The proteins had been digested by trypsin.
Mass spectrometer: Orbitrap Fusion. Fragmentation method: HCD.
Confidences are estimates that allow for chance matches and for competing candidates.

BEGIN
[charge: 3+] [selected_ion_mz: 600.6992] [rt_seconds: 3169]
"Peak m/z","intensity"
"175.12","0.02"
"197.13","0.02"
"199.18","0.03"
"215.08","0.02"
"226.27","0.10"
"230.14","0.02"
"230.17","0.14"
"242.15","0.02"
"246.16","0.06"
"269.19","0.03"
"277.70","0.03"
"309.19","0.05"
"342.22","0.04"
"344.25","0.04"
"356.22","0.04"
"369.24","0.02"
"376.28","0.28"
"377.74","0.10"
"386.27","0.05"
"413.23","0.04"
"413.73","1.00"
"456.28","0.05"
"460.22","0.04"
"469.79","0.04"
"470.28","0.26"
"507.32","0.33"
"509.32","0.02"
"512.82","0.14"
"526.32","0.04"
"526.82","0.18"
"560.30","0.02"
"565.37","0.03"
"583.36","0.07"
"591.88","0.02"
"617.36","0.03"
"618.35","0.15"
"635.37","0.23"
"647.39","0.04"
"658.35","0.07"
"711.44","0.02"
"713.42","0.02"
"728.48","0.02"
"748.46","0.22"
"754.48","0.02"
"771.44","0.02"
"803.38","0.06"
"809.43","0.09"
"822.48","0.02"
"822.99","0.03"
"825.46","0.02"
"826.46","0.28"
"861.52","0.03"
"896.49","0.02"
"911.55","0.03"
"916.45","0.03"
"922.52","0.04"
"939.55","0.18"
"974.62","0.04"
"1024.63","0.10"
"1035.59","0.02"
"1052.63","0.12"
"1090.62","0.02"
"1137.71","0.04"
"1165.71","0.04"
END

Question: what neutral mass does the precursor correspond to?
It is 1799.076 Da, since (m/z − 1.00728) × 3 gives that value.

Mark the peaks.
376.28 y1, 507.32 y2, 635.37 y3, 748.46 y4, 974.62 y6, 386.27 b1, 356.22 b4++, 826.46 b5, 413.73 b5++, 939.55 b6, 470.28 b6++, 1052.63 b7, 526.82 b7++, 1165.71 b8, 583.36 b8++, 647.39 b9++, 617.36 y3-H2O, 618.35 y3-NH3, 565.37 b3-NH3, 809.43 b5-NH3, 922.52 b6-NH3, 1035.59 b7-NH3, 911.55 a6, 1024.63 a7, 1137.71 a8, 197.13 int(PV), 242.15 int(LQ), 230.17 whole tag

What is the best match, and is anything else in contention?
[TMT6plex]-RPVEDLILQMK[TMT6plex] (very strong)

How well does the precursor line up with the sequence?
By calculation the m/z is 600.6988, which means an error of +0.7 ppm.

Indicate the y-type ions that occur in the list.
y1, y2, y3, y4 and y6.

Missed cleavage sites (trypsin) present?
Missed cleavages: none.

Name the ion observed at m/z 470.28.
The ion at m/z 470.28 is b6++, corresponding to the first 6 residues (RPVEDL), charge 2+.